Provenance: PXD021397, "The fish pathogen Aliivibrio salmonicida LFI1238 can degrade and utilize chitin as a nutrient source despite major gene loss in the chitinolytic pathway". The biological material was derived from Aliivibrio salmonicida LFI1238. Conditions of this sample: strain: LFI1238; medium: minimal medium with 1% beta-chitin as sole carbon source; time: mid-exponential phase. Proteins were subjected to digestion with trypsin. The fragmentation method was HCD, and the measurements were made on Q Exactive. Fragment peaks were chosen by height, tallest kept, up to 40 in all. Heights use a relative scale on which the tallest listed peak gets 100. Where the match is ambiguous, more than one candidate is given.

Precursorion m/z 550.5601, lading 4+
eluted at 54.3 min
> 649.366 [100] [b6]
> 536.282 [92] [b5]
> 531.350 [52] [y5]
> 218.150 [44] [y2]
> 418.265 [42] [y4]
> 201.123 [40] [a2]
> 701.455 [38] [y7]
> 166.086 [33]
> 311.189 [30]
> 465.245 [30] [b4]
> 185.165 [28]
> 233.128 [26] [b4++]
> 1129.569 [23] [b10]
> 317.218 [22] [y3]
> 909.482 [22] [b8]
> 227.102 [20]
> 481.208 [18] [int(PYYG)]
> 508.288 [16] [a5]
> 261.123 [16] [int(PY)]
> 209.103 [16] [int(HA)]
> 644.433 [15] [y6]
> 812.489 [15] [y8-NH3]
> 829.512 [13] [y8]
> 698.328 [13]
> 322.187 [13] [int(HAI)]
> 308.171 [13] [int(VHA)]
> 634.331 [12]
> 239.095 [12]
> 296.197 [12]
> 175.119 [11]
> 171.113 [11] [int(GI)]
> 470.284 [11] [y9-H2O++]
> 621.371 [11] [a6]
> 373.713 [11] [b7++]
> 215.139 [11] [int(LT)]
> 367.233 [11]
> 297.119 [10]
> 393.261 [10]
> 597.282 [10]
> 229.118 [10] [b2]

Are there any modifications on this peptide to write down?
No, none to report.

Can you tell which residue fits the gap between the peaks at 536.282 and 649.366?
Measured gap 113.084 versus residue mass 113.084: a match to leucine or isoleucine (L/I).

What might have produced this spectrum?
DLVHAIPYYGIQQGLLTVAK - firm, 99%

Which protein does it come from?
Aconitate hydratase B (acnB, B6EL27), residues 545 to 564.

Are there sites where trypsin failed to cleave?
Missed sites: 0.